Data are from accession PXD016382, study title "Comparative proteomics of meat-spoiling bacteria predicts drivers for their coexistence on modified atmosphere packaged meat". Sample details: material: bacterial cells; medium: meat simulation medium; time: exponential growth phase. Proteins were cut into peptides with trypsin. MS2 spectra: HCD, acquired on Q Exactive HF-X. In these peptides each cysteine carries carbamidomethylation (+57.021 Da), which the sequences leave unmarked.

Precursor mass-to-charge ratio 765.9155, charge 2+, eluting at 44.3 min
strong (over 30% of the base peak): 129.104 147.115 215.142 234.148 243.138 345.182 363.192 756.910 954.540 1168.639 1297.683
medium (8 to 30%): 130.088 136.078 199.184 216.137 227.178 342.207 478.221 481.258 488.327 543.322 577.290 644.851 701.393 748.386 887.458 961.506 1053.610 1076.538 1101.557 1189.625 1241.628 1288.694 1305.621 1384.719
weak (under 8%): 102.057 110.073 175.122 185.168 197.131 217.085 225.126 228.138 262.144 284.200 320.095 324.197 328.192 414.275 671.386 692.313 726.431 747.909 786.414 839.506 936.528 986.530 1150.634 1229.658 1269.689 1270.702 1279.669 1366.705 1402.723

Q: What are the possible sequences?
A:
1. EIVIDRLDVDESK, almost certain

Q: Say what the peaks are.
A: 102.057 is a1 | 129.104 is y1-H2O | 130.088 is y1-NH3 | 147.115 is y1 | 215.142 is a2 | 216.137 is y2-H2O | 217.085 is ES internal | 225.126 is b2-H2O | 234.148 is y2 | 243.138 is b2 | 324.197 is b3-H2O | 328.192 is VID internal | 342.207 is b3 | 345.182 is y3-H2O | 363.192 is y3 | 478.221 is y4 | 481.258 is y8^2 | 577.290 is y5 | 644.851 is y11^2 | 701.393 is y12^2 | 726.431 is b6 | 756.910 is parent-H2O^2 | 839.506 is b7 | 936.528 is b8-H2O | 954.540 is b8 | 961.506 is y8 | 1053.610 is b9 | 1076.538 is y9 | 1150.634 is b10-H2O | 1168.639 is b10 | 1189.625 is y10 | 1269.689 is a11 | 1270.702 is a11 iso1 | 1279.669 is b11-H2O | 1288.694 is y11 | 1297.683 is b11 | 1366.705 is b12-H2O | 1384.719 is b12